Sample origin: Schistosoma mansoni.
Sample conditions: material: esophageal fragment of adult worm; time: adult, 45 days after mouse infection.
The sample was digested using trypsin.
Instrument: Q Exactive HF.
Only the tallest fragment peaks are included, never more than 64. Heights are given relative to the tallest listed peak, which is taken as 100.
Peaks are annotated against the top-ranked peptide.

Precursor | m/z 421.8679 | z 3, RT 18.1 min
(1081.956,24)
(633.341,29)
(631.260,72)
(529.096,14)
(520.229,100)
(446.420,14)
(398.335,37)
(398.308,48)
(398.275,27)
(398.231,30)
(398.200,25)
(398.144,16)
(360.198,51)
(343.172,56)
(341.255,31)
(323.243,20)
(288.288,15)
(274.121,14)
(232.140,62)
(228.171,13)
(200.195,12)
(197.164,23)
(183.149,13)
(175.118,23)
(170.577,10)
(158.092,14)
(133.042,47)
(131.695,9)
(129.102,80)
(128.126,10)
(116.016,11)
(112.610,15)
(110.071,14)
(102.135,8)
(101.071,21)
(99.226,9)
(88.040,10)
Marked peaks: 88.040 = immonium D, 101.071 = immonium Q, 133.042 = immonium C(cam), 158.092 = y(1)-NH3+, 175.118 = y(1)+, 228.171 = b(2)+, 232.140 = y(2)+, 274.121 = int. IC(+57.02), 323.243 = b(3)-H2O+, 341.255 = b(3)+, 343.172 = y(3)-NH3+, 360.198 = y(3)+, 520.229 = y(4)+, 631.260 = y(5)-NH3+
Top hit: KVIC(+57.02)DQC(+57.02)QGR
Reliability: high
PTMs: carbamidomethylation on C4 and carbamidomethylation on C7 | Molecular formula: C49H86N18O17S2 | Calculated mass: 1262.5860 Da | Precursor mass error: -3.2 ppm | Intensity explained: 52% | Cleavages seen: 6 of 9 | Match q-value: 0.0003 | Protein: Putative hsp40, subfamily A, members 1,2,4 (G4V805) | Residues: 131-140